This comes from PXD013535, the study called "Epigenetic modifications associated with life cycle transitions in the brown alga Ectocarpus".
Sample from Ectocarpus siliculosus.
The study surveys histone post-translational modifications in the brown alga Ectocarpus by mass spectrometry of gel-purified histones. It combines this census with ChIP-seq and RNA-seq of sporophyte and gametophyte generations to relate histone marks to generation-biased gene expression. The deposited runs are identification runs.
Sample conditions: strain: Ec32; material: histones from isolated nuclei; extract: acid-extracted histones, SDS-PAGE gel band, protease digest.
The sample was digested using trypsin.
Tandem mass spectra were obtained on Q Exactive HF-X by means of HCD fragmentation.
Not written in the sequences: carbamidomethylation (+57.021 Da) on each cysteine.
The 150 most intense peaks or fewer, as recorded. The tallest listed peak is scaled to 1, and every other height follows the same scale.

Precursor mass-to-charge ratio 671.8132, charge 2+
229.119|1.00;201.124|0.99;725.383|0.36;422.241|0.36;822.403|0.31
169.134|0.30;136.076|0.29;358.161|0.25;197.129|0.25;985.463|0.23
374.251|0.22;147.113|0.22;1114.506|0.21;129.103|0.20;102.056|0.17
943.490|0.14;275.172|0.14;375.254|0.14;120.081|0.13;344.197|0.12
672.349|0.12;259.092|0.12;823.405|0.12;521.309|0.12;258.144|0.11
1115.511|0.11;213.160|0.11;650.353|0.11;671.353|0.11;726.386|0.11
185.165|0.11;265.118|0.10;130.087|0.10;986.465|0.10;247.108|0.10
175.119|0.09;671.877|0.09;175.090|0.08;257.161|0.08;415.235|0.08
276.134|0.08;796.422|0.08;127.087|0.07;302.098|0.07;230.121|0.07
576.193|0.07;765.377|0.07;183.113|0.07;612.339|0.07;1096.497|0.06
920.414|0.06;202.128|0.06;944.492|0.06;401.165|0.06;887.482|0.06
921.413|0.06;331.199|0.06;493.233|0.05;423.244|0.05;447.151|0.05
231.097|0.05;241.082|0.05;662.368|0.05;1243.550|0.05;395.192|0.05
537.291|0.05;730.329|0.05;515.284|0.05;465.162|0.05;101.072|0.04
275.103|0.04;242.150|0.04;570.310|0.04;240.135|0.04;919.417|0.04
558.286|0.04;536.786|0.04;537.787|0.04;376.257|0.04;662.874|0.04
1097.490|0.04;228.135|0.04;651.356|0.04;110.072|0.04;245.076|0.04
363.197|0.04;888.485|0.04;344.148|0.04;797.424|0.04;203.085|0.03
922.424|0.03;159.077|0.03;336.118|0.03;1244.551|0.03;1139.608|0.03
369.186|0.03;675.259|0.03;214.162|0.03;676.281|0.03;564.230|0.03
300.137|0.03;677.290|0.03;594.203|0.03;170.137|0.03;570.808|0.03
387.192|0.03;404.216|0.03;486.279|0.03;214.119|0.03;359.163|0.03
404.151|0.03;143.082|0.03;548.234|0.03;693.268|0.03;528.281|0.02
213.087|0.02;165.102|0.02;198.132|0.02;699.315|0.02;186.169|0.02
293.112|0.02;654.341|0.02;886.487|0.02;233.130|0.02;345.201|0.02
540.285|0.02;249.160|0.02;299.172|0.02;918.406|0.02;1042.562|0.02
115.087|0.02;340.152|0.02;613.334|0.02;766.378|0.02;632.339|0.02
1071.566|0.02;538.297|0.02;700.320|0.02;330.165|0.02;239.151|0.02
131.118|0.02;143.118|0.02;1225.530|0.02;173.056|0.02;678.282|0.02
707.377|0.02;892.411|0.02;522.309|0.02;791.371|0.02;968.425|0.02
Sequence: VEEYGDEVFQK
Match probability: 99%
Modifications: none; Theoretical neutral mass: 1341.6089 Da; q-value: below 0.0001; From protein: ferredoxin--NADP(+) reductase (Esi_0112_0005, D8LCX8); Position in protein: 323-333; Species: Ectocarpus siliculosus; Precursor neutral mass: 1341.612 Da; Order taken from the database: none
Peaks accounted for: [(101.072, "immonium Q"), (102.056, "immonium E"), (120.081, "immonium F"), (129.103, "y1-H2O"), (130.087, "y1-NH3"), (136.076, "immonium Y"), (147.113, "y1"), (173.056, "int(GD)"), (201.124, "a2"), (202.128, "a2 isotope"), (229.119, "b2"), (230.121, "b2 isotope"), (231.097, "int(EE-CO)"), (241.082, "int(EE-H2O)"), (245.076, "int(DE)"), (257.161, "y2-H2O"), (258.144, "y2-NH3"), (259.092, "int(EE)"), (265.118, "int(EY-CO)"), (275.103, "int(EY-H2O)"), (275.172, "y2"), (276.134, "int(FQ)"), (293.112, "int(EY)"), (302.098, "int(GDE)"), (330.165, "a3"), (336.118, "int(YGD)"), (340.152, "b3-H2O"), (344.148, "int(DEV)"), (358.161, "b3"), (359.163, "b3 isotope"), (401.165, "int(GDEV)"), (422.241, "y3"), (423.244, "y3 isotope"), (465.162, "int(EYGD)"), (493.233, "y8++"), (521.309, "y4"), (522.309, "y4 isotope"), (632.339, "y5-H2O"), (650.353, "y5"), (651.356, "y5 isotope"), (675.259, "b6-H2O"), (693.268, "b6"), (765.377, "y6"), (766.378, "y6 isotope"), (822.403, "y7"), (823.405, "y7 isotope"), (985.463, "y8"), (986.465, "y8 isotope"), (1096.497, "y9-H2O"), (1114.506, "y9"), (1115.511, "y9 isotope"), (1225.530, "y10-H2O"), (1243.550, "y10"), (1244.551, "y10 isotope")]